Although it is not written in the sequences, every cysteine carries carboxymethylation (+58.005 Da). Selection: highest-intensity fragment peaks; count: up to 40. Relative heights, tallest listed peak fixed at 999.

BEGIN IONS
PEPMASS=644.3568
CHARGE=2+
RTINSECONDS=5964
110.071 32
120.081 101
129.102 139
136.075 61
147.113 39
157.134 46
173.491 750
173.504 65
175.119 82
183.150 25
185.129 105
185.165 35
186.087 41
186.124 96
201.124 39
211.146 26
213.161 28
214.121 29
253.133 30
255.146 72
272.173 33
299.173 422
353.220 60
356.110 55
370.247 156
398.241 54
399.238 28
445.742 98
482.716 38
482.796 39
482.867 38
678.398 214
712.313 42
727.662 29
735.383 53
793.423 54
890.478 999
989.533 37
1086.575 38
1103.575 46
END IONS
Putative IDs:
#1 LANVPDGSFLVR (confidence 0.99)
From protein: Suppressor of cytokine signaling 6 (SOCS6, O14544); Protein positions: 398-409
Peak identities: immonium F (120.08) | a2 (157.13) | y1 (175.12) | b2 (185.13) | int LV-CO (185.17) | int AN (186.09) | int NV-CO (186.12) | int LV (213.16) | int NV (214.12) | b3 (299.17) | y3-NH3 (370.25) | b4 (398.24) | y8++ (445.74) | y6 (678.40) | y7 (793.42) | y8 (890.48) | y9 (989.53) | y10-NH3 (1086.58) | y10 (1103.58)

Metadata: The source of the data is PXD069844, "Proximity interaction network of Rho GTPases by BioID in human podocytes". The origin of the sample is Homo sapiens. Recorded for this sample: material: immortalized podocytes, streptavidin pulldown; treatment: BioID bait Rac1; genotype: nucleotide-free mutant. Enzyme: trypsin. MS instrument: Orbitrap Fusion.